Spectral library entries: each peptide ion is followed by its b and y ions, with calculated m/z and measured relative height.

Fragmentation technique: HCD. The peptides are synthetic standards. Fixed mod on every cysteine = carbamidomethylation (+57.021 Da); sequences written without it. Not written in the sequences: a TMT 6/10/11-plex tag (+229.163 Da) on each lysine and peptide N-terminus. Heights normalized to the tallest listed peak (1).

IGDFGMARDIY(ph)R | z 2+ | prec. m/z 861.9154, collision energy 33
515.30	1.00 b3
531.23	0.36 y3
343.25	0.23 b1
604.77	0.22 y9^2+
175.12	0.21 y1
1208.53	0.19 y9
1192.60	0.13 b9
646.26	0.12 y4
596.80	0.10 b9^2+
774.86	0.10 b11^2+
400.28	0.07 b2
662.37	0.07 b4
690.79	0.07 y11^2+
850.43	0.07 b6
418.15	0.05 y2
921.47	0.05 b7
1077.57	0.05 b8
539.29	0.04 b8^2+
653.34	0.04 b10^2+
719.39	0.04 b5
873.40	0.03 y6
1380.58	0.03 y11
1061.46	0.02 y8

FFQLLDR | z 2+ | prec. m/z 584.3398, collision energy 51
175.12	1.00 y1
377.24	0.69 b1
524.31	0.51 b2
652.37	0.39 b3
290.15	0.08 y2
403.23	0.05 y3
516.31	0.05 y4
644.37	0.03 y5
791.44	0.03 y6
765.45	0.02 b4

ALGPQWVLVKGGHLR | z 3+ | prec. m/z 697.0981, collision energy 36
697.44	1.00 y10^2+
696.42	0.16 b5
175.12	0.09 y1
301.21	0.08 b1
471.31	0.07 b3
414.29	0.06 b2
838.50	0.05 y13^2+
895.04	0.04 y14^2+
1108.72	0.04 y8
539.30	0.03 y5
809.99	0.03 y12^2+
882.50	0.03 b6
896.56	0.03 y6
554.86	0.02 y8^2+
604.40	0.02 y9^2+
775.99	0.02 b10^2+
901.55	0.02 b13^2+
958.09	0.02 b14^2+
981.57	0.02 b7
995.63	0.02 y7
288.20	0.01 y2
498.32	0.01 y7^2+
1207.78	0.01 y9

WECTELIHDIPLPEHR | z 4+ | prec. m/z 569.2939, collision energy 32
538.27	1.00 y4
707.34	0.99 b9^2+
763.88	0.82 b10^2+
269.64	0.33 y4^2+
312.18	0.21 y2
441.22	0.11 y3
748.41	0.11 y6
1161.58	0.09 b7
175.12	0.08 y1
545.29	0.07 b2
649.82	0.07 b8^2+
935.41	0.07 b5
812.41	0.06 b11^2+
1048.50	0.06 b6
557.29	0.04 y9^2+
651.36	0.04 y5
705.32	0.04 b3
868.95	0.04 b12^2+
806.37	0.03 b4
374.71	0.02 y6^2+
416.25	0.02 b1
670.38	0.02 y11^2+
861.49	0.02 y7
976.52	0.02 y8
613.84	0.01 y10^2+
734.90	0.01 y12^2+
785.42	0.01 y13^2+

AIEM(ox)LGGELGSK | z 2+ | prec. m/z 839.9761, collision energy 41
301.21	1.00 b1
543.33	0.68 b3
414.29	0.47 b2
520.33	0.38 y3
376.28	0.29 y1
633.41	0.25 y4
876.50	0.22 y7
463.31	0.17 y2
819.48	0.10 y6
989.58	0.09 y8
690.37	0.05 b4
762.46	0.05 y5
1046.54	0.02 b8
803.45	0.01 b5
917.50	0.01 b7